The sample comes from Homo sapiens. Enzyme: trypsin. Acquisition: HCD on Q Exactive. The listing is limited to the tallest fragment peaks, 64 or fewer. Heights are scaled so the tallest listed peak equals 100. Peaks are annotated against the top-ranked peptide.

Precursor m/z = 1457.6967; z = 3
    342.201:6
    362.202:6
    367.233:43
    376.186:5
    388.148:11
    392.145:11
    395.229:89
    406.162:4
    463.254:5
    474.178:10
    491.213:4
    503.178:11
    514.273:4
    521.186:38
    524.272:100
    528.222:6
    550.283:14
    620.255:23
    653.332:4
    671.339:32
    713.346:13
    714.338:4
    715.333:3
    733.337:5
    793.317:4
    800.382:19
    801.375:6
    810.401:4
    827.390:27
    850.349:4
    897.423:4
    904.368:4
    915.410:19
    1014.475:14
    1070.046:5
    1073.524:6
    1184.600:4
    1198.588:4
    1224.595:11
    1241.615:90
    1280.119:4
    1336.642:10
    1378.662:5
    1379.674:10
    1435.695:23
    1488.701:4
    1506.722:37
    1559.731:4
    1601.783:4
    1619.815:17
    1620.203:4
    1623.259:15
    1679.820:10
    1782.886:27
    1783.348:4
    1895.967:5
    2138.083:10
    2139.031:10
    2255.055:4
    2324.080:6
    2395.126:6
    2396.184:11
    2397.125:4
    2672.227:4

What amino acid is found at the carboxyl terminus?
Lysine [K].

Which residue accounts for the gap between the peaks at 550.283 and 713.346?
Delta = 163.063; match: tyrosine (Y) (residue mass 163.063).

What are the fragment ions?
342.20 internal-LVE, 362.20 y3, 367.23 a4, 376.19 internal-VEF, 388.15 internal-EFE-H2O, 392.15 internal-FED, 395.23 b4, 406.16 internal-EFE, 463.25 y4, 491.21 internal-FEDV, 521.19 internal-EFED, 524.27 b5, 550.28 y5, 653.33 b6-H2O, 671.34 b6, 713.35 y6, 800.38 b7, 810.40 y15²⁺, 827.39 y7, 915.41 b8, 1014.48 b9, 1073.52 y9, 1224.60 y11-NH3, 1241.62 y11, 1336.64 y24²⁺, 1378.66 y12, 1435.70 y13, 1506.72 y14, 1619.82 y15, 1782.89 y16, 1895.97 y17, 2138.08 y19

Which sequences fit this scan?
  [Gln->pyro-Glu]-QALVEFEDVLGAC[Carbamidomethyl]NAVNYAADNQIYIAGHPAFVNYSTSQK (very high)

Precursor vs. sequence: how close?
theoretical_mz=1457.6936; error=+2.1 ppm.

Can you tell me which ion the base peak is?
The ion at m/z 524.272 is b5, corresponding to the first 5 residues (QALVE), charge 1+.